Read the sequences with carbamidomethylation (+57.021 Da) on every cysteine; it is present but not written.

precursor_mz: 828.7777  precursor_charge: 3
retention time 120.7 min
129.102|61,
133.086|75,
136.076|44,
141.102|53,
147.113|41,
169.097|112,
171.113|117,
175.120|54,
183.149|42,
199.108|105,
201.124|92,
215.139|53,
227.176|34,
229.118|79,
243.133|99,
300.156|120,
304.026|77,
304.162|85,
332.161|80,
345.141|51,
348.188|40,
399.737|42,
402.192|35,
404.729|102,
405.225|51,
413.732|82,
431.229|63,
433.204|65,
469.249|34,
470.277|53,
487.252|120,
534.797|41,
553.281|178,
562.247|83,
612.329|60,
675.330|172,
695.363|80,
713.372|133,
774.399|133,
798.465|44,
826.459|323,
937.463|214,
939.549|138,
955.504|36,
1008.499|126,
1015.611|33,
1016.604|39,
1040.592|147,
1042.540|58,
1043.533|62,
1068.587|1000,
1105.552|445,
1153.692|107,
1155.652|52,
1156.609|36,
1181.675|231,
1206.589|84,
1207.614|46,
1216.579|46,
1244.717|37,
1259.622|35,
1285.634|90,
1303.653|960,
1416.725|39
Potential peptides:
1. MRNPLTLLEIPTPAYVLEEER	99%
Modifications: none | Chemical formula: C111H182N28O34S | Theoretical neutral mass: 2483.3094 Da | Precursor mass error: +0.8 ppm | Explained intensity: 81% | Protein: Carboxynorspermidine/carboxyspermidine decarboxylase (nspC, A0AAI8QGC8) | Residues: 1-21 | Species: Helicobacter cinaedi
Assignments:
b9	1068.59
y11	1303.65
y9	1105.55
b7	826.46
b10	1181.68
y7	937.46
y9++	553.28
y5	675.33
a9	1040.59
b8	939.55
y6	774.40
b6	713.37
y8	1008.50
internal PT-CO	171.11
internal PA	169.10
internal PT	199.11
b7-H2O++	404.73
internal LE	243.13
y11-H2O	1285.63
y2	304.16
y10	1206.59
y4	562.25
b7++	413.73
internal PAY	332.16
b6-H2O	695.36
y3	433.20
internal PAYV	431.23
b5	612.33
y1	175.12
internal PA-CO	141.10
b8++	470.28
internal LT	215.14
b7-NH3++	405.23
a7	798.47
imm. Y	136.08
b9++	534.80
b6-H2O++	348.19
y12	1416.73
b3	402.19
internal LL	227.18

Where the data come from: Taxonomy: Helicobacter cinaedi CCUG 18818 = ATCC BAA-847. Digestion protease: trypsin. The instrument in this experiment was Q Exactive HF.